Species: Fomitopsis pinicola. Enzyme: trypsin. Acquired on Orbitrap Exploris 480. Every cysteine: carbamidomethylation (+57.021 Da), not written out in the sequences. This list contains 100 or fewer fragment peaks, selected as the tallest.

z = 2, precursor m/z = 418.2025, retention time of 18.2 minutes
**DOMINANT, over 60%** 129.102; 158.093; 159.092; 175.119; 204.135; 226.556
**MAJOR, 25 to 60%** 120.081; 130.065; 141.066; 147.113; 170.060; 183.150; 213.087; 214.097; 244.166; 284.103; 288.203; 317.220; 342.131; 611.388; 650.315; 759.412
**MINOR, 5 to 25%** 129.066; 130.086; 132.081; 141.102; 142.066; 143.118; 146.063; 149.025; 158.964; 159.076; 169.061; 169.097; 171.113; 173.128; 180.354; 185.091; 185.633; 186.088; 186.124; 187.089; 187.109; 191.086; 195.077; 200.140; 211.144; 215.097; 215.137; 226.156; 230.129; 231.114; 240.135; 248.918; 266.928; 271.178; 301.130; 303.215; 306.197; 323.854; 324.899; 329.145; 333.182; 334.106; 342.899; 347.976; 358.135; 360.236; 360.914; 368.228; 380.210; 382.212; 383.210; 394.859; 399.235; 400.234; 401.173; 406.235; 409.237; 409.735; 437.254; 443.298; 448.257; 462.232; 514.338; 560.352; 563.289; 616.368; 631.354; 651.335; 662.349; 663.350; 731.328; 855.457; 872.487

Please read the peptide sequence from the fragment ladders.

A precursor at m/z 418.2025 with charge 2+ means a neutral mass of 834.390 Da.

Start at 19.018 (water plus a proton) and follow the y series from the C-terminus:
y1 147.113: +128.095 = K
y2 204.135: +57.022 = G
y3 317.220: +113.085 = L/I
y4 448.257: +131.037 = M
y5 563.289: +115.032 = D
y6 650.315: +87.026 = S
From the end of the y ladder to the whole peptide (MH+): 185.08 = a gap that fits A + N, or G + Q (order open)

Sequence with mass gaps: {185.08}SDMLGK. L is written for L/I.

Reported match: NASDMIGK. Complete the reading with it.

NA accounts for the 185.08 gap (calc. 185.080).
Total: 834.391 Da calculated, 834.390 Da from the precursor.

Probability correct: 99%
Fragment ions: 129.102 [y1-H2O], 130.086 [y1-NH3], 147.113 [y1], 158.093 [a2], 169.061 [b2-NH3], 186.088 [b2], 186.124 [y2-H2O], 187.109 [y2-NH3], 204.135 [y2], 317.220 [y3], 448.257 [y4], 563.289 [y5], 650.315 [y6]